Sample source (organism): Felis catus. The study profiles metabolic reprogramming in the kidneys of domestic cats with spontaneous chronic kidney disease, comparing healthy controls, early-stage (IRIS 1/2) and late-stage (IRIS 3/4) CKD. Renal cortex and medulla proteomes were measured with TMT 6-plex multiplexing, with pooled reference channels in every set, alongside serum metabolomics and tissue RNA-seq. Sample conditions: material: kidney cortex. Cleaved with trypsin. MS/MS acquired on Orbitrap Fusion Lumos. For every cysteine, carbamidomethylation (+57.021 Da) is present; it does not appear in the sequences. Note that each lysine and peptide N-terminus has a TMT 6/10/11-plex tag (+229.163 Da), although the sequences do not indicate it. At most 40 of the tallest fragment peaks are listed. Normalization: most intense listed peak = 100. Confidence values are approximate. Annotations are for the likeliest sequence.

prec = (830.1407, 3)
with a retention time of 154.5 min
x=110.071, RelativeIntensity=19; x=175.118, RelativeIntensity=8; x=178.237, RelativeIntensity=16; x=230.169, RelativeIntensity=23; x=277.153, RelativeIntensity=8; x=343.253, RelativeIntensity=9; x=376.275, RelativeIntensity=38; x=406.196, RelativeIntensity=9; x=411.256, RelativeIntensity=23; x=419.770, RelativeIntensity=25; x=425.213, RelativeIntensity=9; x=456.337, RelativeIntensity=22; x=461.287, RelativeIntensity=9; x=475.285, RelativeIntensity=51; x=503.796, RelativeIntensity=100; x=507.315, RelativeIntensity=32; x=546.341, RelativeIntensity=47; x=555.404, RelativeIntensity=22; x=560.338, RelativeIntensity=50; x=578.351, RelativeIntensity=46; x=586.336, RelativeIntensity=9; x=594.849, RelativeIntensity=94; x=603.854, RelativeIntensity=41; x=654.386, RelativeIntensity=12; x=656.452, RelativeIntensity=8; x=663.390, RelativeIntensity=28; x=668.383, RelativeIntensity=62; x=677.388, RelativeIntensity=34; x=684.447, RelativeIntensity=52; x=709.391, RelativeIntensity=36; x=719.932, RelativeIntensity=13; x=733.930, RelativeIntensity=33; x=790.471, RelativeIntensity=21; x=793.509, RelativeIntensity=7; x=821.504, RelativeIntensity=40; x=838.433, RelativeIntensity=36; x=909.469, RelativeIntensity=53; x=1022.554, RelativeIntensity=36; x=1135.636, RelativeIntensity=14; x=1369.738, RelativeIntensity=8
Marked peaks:
  376.275 y1 +K
  507.315 y2 +M
  578.351 y3 +A
  709.391 y4 +M
  838.433 y5 +E
  909.469 y6 +A
  1022.554 y7 +L
  1135.636 y8 +L
  1369.738 y10 +SF
  343.253 b1 +L
  456.337 b2 +L
  555.404 b3 +V
  684.447 b4 +E
  821.504 b5 +H
  411.256 b5(2+)
  475.285 b6(2+) +Q
  503.796 b7(2+) +G
  560.338 b8(2+) +I
  603.854 b9(2+) +S
  677.388 b10(2+) +F
  733.930 b11(2+) +L
  790.471 b12(2+) +L
  594.849 b9-H2O(2+)
  668.383 b10-H2O(2+)
  656.452 a4
  793.509 a5
  110.071 immonium H
  230.169 tag ion
Leading candidate: LLVEHQGISFLLAEMAMK
Est. probability: 99%
Mods: only the fixed ones; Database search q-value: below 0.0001; Neutral mass: 2487.400 Da; Residues the ladder does not order: none